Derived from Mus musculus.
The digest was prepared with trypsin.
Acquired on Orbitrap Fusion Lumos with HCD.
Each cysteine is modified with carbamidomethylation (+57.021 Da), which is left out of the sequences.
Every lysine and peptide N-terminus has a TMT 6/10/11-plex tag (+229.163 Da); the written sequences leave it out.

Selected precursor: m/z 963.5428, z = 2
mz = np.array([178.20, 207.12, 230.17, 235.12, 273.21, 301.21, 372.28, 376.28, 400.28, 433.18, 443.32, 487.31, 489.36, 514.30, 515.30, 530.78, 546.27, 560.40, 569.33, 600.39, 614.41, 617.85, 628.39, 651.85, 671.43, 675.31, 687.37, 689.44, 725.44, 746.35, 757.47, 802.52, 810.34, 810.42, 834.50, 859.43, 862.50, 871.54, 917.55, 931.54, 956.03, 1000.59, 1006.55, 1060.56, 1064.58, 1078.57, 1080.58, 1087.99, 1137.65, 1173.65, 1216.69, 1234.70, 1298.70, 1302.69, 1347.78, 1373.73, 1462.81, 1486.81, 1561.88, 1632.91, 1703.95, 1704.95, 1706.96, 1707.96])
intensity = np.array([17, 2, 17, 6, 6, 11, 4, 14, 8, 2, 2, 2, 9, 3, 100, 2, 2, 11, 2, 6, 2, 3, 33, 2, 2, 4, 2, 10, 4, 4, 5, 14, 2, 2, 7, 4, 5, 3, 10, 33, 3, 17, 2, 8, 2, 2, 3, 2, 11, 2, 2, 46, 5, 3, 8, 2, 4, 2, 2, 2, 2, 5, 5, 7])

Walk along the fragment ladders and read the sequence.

For the precursor at m/z 963.5428 in charge state 2+, the neutral mass is 1925.071 Da.

y series from the C-terminal end, starting value H2O + H+ (19.018):
y1 376.28: +357.26 = K(+229.16)
y2 489.36: +113.08 = L/I
y3 560.40: +71.04 = A
y4 689.44: +129.04 = E
y5 802.52: +113.08 = L/I
y6 917.55: +115.03 = D
y7 1064.58: +147.03 = M(+15.99)
y9 1298.70: +234.12 = a gap (could be A + Y, or F + S, or H + P, in either order)
From the last y ion to the whole peptide (MH+): 627.38 = a gap (residues unknown)

From a start of one proton (1.007), the b ions read from the N-terminal end:
b1 301.21: +300.20 = A with the terminal +229.16
b2 400.28: +99.07 = V
b3 515.30: +115.02 = D
b4 628.39: +113.09 = L/I
b5 725.44: +97.05 = P
b6 862.50: +137.06 = H

The matching peptide is AVDIPHM(+15.99)DIEALK; 1925.070 Da is its calculated mass. The mass differences alone cannot distinguish L from I.

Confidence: very strong
Peak identities: 207.12 is internal PH-CO, 230.17 is intact tag, 235.12 is internal PH, 273.21 is a1, 301.21 is b1, 372.28 is a2, 376.28 is y1, 400.28 is b2, 487.31 is a3, 489.36 is y2, 515.30 is b3, 560.40 is y3, 600.39 is a4, 628.39 is b4, 671.43 is y4-H2O, 689.44 is y4, 725.44 is b5, 802.52 is y5, 834.50 is a6, 862.50 is b6, 917.55 is y6, 931.54 is precursor-CH4SO²⁺, 1000.59 is y7-CH4SO, 1060.56 is b8-CH4SO, 1064.58 is y7, 1137.65 is y8-CH4SO, 1173.65 is b9-CH4SO, 1234.70 is y9-CH4SO, 1298.70 is y9, 1302.69 is b10-CH4SO, 1347.78 is y10-CH4SO, 1373.73 is b11-CH4SO, 1462.81 is y11-CH4SO, 1486.81 is b12-CH4SO, 1561.88 is y12-CH4SO